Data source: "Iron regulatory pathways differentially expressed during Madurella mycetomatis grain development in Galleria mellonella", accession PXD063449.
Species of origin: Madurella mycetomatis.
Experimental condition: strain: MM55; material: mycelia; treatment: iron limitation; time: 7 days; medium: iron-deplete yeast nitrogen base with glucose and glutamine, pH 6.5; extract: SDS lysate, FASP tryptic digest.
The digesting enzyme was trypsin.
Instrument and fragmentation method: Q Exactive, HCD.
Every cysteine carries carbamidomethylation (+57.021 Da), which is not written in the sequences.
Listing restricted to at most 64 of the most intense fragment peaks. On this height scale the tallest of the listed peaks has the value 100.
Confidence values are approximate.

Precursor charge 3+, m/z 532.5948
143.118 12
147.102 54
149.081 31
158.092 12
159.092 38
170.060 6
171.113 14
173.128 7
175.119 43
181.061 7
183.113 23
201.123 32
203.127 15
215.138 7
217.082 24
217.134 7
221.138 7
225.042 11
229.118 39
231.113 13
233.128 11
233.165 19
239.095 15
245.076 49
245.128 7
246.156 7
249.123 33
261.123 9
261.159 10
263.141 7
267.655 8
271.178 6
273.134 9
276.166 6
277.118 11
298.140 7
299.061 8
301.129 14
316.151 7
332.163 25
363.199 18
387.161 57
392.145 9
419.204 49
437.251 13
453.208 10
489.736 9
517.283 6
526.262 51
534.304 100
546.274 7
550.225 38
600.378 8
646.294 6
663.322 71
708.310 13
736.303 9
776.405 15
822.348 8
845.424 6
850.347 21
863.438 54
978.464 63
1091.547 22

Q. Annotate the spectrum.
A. 175.119 y1 +R, 276.166 y2 +T, 363.199 y3 +S, 526.262 y4 +Y, 663.322 y5 +H, 332.163 y5^2, 776.405 y6 +I, 863.438 y7 +S, 978.464 y8 +D, 489.736 y8^2, 1091.547 y9 +I, 546.274 y9^2, 229.118 b2 +LD, 158.092 y1-NH3, 646.294 y5-NH3, 845.424 y7-H2O, 201.123 a2, 298.140 int(IDS-H2O), 316.151 int(IDS), 392.145 int(DEF), 453.208 int(DSIH)

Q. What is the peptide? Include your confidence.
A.
* LDEFIDSIHYSTR	99%